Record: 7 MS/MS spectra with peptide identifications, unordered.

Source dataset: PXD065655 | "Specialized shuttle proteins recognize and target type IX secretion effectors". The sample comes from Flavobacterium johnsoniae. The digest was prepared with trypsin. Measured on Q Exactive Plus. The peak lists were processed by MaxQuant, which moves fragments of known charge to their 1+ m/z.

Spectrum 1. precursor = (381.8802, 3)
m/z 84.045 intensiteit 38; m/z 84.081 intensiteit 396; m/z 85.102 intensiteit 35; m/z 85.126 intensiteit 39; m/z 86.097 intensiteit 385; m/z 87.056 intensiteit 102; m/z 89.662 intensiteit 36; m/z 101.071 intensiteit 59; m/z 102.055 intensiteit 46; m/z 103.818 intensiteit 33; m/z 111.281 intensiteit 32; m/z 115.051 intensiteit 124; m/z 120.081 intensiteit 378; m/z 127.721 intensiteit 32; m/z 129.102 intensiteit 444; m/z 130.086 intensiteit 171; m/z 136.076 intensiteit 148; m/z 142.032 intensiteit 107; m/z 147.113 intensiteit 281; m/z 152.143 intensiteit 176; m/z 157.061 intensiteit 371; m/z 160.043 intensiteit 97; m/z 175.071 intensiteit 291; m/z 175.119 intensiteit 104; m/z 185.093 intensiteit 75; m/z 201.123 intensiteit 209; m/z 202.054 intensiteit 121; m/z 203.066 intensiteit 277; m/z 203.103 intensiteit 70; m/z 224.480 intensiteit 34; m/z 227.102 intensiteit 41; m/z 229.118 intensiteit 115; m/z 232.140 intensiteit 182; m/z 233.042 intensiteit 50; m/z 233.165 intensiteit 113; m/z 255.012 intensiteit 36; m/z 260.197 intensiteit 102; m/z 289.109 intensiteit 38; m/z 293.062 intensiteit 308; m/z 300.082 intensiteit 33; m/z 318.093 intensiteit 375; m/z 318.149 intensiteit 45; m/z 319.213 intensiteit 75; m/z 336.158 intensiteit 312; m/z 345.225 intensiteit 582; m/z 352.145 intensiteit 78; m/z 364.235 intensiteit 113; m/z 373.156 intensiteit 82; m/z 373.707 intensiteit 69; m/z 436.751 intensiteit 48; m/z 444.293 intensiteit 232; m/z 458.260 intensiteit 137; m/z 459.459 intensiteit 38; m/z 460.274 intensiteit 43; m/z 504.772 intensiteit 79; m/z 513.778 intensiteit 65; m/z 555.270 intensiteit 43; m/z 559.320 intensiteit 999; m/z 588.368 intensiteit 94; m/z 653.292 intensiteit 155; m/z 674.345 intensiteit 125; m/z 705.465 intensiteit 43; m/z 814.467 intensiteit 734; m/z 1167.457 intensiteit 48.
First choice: VETPEKAEIK (confident, 99%)
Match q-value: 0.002
Annotation:
  147.11 y(1)
  260.20 y(2)
  460.27 y(4)
  588.37 y(5)
  814.47 y(7)
  458.26 y(8) 2+
  229.12 b(2)
  129.10 y(1)-H2O
  130.09 y(1)-NH3
  513.78 y(9)-H2O 2+
  201.12 a(2)
  84.05 immonium E-H2O
  84.08 immonium K-NH3
  86.10 immonium L/I
  102.06 immonium E

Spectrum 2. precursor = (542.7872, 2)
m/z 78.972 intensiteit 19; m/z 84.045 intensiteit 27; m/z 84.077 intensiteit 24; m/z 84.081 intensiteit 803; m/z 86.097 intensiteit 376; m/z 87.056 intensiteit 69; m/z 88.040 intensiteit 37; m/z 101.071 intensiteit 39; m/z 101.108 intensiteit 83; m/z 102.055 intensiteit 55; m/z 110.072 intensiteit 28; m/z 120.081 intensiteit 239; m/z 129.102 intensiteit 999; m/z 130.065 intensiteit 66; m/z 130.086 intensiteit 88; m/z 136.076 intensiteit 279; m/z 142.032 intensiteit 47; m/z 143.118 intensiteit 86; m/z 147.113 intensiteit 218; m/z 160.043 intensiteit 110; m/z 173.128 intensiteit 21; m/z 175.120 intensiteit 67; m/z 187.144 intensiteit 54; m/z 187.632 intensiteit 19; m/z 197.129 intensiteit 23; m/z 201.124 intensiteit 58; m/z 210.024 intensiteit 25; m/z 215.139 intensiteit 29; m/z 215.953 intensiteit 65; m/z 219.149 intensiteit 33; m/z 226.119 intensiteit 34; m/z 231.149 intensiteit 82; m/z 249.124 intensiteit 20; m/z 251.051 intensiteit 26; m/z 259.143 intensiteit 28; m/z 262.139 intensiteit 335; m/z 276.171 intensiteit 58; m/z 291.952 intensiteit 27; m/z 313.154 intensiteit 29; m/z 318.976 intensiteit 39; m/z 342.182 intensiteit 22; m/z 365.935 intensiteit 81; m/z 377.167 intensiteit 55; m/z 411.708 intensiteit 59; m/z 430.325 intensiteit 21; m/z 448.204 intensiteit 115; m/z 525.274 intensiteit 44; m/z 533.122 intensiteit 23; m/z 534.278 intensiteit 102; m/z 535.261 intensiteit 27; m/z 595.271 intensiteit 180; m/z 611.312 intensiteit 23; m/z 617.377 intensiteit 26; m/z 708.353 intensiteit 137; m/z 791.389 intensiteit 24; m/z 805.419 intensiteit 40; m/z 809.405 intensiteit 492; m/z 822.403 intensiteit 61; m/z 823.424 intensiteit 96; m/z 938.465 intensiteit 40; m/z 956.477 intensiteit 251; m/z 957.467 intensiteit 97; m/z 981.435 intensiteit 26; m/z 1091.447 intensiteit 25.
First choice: KFTLFADDK (confident, 99%)
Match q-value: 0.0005
Annotation:
  147.11 y(1)
  262.14 y(2)
  377.17 y(3)
  448.20 y(4)
  595.27 y(5)
  708.35 y(6)
  809.41 y(7)
  956.48 y(8)
  276.17 b(2)
  823.42 b(7)
  938.47 b(8)
  129.10 y(1)-H2O
  130.09 y(1)-NH3
  791.39 y(7)-H2O
  259.14 b(2)-NH3
  805.42 b(7)-H2O
  101.11 a(1)
  534.28 parent-NH3 2+
  187.14 internal TL-CO
  197.13 internal TL-H2O
  215.14 internal TL
  249.12 internal FT
  84.08 immonium K-NH3
  86.10 immonium L/I
  88.04 immonium D
  120.08 immonium F

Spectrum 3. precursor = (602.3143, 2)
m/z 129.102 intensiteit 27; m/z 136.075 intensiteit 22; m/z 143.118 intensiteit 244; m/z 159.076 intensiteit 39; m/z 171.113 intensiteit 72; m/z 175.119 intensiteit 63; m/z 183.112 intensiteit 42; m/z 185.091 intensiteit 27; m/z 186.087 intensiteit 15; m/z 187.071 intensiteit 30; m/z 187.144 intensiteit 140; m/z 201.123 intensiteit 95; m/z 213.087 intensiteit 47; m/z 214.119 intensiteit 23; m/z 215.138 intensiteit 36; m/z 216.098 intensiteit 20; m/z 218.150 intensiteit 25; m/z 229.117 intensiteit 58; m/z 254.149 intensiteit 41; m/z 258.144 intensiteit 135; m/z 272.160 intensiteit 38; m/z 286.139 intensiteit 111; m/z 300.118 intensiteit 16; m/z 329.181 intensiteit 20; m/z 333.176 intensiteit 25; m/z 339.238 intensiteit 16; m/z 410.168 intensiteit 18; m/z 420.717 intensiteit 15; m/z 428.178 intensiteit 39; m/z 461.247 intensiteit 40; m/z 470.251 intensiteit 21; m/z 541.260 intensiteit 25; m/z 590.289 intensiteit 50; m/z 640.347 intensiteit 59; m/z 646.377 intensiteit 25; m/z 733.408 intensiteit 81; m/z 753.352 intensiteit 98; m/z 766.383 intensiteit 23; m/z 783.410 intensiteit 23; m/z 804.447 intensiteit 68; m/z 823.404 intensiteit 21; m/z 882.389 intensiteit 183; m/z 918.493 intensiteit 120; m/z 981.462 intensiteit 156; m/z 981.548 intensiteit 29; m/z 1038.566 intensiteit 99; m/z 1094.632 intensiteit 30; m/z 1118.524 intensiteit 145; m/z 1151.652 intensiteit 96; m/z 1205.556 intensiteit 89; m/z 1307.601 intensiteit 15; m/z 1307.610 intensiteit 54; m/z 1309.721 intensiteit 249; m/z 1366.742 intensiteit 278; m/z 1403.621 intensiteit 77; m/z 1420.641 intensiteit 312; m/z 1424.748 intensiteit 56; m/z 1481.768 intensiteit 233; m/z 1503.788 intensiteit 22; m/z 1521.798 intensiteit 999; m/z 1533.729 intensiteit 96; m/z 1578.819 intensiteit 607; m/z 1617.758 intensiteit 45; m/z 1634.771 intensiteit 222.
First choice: ADVNASTLVDAK (fairly confident, 90%)
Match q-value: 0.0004
Annotation:
  218.15 y(2)
  333.18 y(3)
  646.38 y(6)
  733.41 y(7)
  804.45 y(8)
  918.49 y(9)
  187.07 b(2)
  286.14 b(3)
  129.10 y(1)-H2O
  201.12 y(2)-NH3
  159.08 a(2)
  258.14 a(3)

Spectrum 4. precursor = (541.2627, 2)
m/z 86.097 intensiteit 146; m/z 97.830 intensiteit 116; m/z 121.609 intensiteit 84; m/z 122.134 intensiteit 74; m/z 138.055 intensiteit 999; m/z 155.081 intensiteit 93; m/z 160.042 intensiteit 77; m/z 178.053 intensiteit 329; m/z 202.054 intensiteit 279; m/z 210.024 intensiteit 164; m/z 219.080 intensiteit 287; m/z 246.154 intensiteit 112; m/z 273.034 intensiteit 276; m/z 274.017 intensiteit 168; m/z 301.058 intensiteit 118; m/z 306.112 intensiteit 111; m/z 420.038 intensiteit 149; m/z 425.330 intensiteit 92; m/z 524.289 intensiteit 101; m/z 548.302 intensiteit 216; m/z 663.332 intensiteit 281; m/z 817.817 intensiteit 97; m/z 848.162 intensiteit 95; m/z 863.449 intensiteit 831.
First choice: AM(+15.99)SIDINSSK (fairly confident, 90%)
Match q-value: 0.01
Annotation:
  548.30 y(5)
  663.33 y(6)
  863.45 y(8)
  219.08 b(2)
  306.11 b(3)
  155.08 b(2)-CH4SO
  86.10 immonium L/I

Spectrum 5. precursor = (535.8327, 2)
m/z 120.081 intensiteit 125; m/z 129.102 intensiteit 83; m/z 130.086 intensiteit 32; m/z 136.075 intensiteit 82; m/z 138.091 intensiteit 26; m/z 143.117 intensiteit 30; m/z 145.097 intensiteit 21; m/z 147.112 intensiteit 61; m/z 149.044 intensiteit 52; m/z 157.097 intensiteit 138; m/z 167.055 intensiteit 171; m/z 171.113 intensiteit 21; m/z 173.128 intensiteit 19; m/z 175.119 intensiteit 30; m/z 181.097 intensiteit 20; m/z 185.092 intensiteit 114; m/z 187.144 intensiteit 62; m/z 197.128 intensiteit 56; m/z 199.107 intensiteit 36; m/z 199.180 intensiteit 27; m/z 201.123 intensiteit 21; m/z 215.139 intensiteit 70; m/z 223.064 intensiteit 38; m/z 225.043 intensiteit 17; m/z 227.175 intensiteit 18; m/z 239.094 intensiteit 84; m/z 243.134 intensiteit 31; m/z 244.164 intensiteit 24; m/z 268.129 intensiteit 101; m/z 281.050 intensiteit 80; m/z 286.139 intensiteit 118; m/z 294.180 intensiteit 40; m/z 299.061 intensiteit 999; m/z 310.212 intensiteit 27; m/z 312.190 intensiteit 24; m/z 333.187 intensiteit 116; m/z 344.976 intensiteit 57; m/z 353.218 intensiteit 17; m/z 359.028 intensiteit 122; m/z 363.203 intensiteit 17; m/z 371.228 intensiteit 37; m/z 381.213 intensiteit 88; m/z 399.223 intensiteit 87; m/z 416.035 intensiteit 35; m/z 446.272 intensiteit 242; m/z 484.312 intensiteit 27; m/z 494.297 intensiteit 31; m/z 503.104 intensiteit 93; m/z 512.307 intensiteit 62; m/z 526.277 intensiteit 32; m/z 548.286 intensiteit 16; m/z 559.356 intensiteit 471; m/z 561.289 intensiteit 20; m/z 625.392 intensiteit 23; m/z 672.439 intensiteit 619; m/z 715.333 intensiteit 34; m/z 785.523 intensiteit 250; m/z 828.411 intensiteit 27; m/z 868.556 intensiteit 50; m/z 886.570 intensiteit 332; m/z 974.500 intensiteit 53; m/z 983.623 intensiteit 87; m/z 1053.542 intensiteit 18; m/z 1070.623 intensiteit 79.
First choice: SPTLLIIGTR (confident, 99%)
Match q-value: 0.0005
Annotation:
  175.12 y(1)
  333.19 y(3)
  446.27 y(4)
  559.36 y(5)
  672.44 y(6)
  785.52 y(7)
  886.57 y(8)
  983.62 y(9)
  185.09 b(2)
  286.14 b(3)
  399.22 b(4)
  512.31 b(5)
  625.39 b(6)
  868.56 y(8)-H2O
  268.13 b(3)-H2O
  381.21 b(4)-H2O
  494.30 b(5)-H2O
  157.10 a(2)
  371.23 a(4)
  484.31 a(5)
  143.12 internal IG-CO
  171.11 internal IG
  181.10 internal PT-H2O
  187.14 internal TL-CO
  197.13 internal TL-H2O
  199.11 internal PT
  199.18 internal LL-CO
  215.14 internal TL
  227.18 internal LL
  294.18 internal PTL-H2O
  312.19 internal PTL

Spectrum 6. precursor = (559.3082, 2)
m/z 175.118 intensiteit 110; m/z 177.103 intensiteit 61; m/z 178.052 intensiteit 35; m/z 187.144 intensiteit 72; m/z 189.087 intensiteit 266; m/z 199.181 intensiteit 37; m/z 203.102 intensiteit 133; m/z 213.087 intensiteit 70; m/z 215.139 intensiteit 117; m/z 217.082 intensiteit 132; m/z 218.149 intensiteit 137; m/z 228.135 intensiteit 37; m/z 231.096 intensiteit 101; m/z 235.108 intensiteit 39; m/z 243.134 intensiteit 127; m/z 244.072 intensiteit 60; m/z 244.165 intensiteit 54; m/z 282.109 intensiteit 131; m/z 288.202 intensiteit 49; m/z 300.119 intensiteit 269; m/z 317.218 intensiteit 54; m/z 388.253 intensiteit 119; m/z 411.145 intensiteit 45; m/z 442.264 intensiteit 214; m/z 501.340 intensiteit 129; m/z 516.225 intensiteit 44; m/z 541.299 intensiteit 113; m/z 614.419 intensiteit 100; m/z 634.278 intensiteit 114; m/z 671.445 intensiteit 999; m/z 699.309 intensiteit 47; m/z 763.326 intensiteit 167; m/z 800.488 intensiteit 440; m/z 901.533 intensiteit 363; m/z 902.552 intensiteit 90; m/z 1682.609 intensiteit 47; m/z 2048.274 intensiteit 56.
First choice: DTTEGILAVAK (confident, 99%)
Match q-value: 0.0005
Annotation:
  218.15 y(2)
  317.22 y(3)
  388.25 y(4)
  501.34 y(5)
  614.42 y(6)
  671.45 y(7)
  800.49 y(8)
  901.53 y(9)
  217.08 b(2)
  442.26 y(9)-H2O 2+
  300.12 b(3)-H2O
  189.09 a(2)
  203.10 internal TT
  213.09 internal TE-H2O
  231.10 internal TE

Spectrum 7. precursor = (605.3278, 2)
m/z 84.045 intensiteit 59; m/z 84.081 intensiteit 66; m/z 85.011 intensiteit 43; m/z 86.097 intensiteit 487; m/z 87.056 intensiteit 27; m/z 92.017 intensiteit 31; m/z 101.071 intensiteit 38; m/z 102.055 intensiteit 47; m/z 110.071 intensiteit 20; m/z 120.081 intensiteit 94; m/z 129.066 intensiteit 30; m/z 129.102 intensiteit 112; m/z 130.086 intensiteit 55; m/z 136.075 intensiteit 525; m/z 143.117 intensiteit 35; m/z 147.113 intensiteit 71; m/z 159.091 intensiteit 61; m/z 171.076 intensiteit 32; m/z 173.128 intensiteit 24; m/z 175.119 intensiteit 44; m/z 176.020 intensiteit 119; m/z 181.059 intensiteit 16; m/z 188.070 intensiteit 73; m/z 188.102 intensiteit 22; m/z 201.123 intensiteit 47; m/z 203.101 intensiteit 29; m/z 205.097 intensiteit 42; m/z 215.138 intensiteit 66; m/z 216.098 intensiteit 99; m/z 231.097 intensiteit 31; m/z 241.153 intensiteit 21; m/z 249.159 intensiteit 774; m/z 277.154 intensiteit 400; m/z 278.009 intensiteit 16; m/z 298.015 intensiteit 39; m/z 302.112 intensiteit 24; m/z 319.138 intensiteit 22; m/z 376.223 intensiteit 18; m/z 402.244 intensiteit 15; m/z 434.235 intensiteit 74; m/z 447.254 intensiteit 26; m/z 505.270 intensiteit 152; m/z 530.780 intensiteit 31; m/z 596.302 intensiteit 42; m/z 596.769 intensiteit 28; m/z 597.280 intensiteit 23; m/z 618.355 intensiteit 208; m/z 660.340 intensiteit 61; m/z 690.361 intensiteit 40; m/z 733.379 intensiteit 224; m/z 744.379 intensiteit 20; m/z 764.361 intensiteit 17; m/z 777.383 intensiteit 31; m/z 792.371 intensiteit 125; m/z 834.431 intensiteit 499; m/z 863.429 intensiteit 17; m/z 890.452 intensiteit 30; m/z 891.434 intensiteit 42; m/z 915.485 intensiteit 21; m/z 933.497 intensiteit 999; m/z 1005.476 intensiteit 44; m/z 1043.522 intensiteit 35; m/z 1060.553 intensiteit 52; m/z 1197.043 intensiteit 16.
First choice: YIVTDIAGTTR (confident, 99%)
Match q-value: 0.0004
Annotation:
  175.12 y(1)
  434.24 y(4)
  505.27 y(5)
  618.36 y(6)
  733.38 y(7)
  834.43 y(8)
  933.50 y(9)
  277.15 b(2)
  376.22 b(3)
  915.49 y(9)-H2O
  249.16 a(2)
  101.07 internal AG-CO
  129.07 internal AG
  173.13 internal VT-CO
  201.12 internal VT
  203.10 internal TT
  86.10 immonium L/I
  136.08 immonium Y